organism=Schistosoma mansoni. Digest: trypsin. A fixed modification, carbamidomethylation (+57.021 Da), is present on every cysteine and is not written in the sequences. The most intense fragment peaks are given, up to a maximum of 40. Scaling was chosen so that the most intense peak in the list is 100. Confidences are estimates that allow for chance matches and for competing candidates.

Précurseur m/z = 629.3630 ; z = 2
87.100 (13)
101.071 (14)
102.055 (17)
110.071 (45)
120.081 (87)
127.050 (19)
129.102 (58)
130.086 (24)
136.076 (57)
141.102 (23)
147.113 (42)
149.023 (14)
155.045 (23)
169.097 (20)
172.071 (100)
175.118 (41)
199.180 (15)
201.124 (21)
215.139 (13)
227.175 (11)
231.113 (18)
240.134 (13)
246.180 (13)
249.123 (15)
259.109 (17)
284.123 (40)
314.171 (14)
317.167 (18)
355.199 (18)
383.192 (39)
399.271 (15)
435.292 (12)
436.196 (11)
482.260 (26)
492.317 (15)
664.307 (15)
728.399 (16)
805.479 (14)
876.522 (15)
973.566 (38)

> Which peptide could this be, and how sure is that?
#1 GNIPADVVFVVK, 99%

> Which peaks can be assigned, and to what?
imm F: 120.08
y1-H2O+: 129.10
y1-NH3+: 130.09
y1+: 147.11
b2-NH3+: 155.05
b2+: 172.07
y2+: 246.18
internal PAD: 284.12
internal DVV: 314.17
internal PADV: 383.19
internal PADVV: 482.26
y4+: 492.32
y7+: 805.48
y8+: 876.52
y9+: 973.57

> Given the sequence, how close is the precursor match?
With a calculated m/z of 629.3637, the error comes to -1.1 ppm.

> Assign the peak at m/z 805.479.
The ion observed at m/z 805.479 is y7+. It represents the last 7 residues (DVVFVVK), charge 1+.

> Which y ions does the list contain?
y1, y2, y4, y7, y8 and y9.

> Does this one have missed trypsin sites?
Missed cleavages: none.